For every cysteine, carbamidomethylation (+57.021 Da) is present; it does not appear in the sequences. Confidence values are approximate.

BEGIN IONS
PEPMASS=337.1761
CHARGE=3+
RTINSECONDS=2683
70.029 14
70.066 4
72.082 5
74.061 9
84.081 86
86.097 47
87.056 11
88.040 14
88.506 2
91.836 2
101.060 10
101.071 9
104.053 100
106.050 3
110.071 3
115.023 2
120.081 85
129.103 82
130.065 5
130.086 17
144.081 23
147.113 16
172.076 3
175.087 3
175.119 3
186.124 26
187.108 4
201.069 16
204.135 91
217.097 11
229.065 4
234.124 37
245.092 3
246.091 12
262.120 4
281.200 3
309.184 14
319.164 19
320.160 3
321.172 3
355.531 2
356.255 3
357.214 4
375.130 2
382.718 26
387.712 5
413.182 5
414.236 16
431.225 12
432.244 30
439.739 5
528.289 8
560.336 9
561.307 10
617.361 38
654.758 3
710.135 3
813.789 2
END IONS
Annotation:
74.06,y1^2+
84.08,immonium K-NH3
86.10,immonium L/I
87.06,immonium N
88.04,immonium D
104.05,immonium M
120.08,immonium F
129.10,y1-H2O
130.09,y1-NH3
147.11,y1
186.12,y2-H2O
187.11,y2-NH3
204.14,y2
229.07,b2-NH3
234.12,NF-CO internal
246.09,b2
262.12,NF internal
309.18,y6^2+
319.16,y3
357.21,KLD internal
382.72,y7^2+
414.24,y4-H2O
431.23,y8-NH3^2+
432.24,y4
439.74,y8^2+
560.34,y5
617.36,y6
Potential peptides: {"MNFGKLDGK": 0.99}
PTMs: none; Formula: C44H72N12O13S; Theoretical neutral mass: 1008.5063 Da; Intensity explained: 83%; Neutral mass: 1008.506 Da; Order not fixed by the main ion series: none

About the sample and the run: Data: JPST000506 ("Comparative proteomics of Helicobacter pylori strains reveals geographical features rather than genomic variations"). Recorded for this sample: organism: Helicobacter pylori. The protease here was trypsin.